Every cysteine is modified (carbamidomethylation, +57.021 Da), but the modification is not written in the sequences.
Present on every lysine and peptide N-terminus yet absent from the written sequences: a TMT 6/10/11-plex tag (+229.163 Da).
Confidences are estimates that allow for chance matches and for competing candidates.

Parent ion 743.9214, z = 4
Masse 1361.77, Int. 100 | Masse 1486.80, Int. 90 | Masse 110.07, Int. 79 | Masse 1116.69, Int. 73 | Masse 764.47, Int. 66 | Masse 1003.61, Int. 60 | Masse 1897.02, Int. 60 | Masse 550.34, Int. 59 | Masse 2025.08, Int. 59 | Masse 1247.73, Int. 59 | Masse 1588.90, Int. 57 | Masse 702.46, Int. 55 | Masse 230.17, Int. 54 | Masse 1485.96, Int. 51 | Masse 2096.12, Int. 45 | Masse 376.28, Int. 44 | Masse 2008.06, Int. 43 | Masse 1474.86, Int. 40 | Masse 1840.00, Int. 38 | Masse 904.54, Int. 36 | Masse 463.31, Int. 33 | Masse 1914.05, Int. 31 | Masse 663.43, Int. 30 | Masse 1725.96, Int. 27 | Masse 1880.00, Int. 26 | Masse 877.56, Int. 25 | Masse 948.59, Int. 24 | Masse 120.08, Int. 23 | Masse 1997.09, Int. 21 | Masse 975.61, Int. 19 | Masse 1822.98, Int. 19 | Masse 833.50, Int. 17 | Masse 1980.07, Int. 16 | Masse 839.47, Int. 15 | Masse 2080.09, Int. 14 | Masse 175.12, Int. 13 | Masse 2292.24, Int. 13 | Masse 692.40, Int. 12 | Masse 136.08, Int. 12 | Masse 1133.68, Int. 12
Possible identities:
* KDMAVLMNLNHNGQAITLSSK (99%)
Formula: C120[13C]12H225N32[15N]3O37S2
Monoisotopic mass: 2971.6556 Da
Precursor error: +0.3 ppm
Observed mass: 2971.656 Da
Peaks accounted for:
- imm. H, 110.07
- whole tag, 230.17
- y1, 376.28
- y2, 463.31
- y3, 550.34
- y4, 663.43
- b2, 702.46
- y5, 764.47
- b3, 833.50
- y6, 877.56
- b4, 904.54
- y7, 948.59
- a5, 975.61
- b5, 1003.61
- b6, 1116.69
- y9, 1133.68
- b7, 1247.73
- b8, 1361.77
- b9, 1474.86
- b10, 1588.90
- b11, 1725.96
- b12-NH3, 1822.98
- b12, 1840.00
- b13-NH3, 1880.00
- b13, 1897.02
- a14, 1997.09
- b14-NH3, 2008.06
- b14, 2025.08
- b15, 2096.12
- b17-H2O, 2292.24

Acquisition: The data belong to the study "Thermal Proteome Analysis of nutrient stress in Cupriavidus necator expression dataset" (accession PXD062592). Organism(s): Cupriavidus necator H16. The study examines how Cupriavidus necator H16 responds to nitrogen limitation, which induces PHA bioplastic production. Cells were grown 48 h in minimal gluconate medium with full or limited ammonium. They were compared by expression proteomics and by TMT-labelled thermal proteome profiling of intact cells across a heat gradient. Sample details: strain: H16; material: cells. Digested with trypsin. For these measurements the instrument was Q Exactive. Charge deconvolution was applied to those fragments whose charge was readable.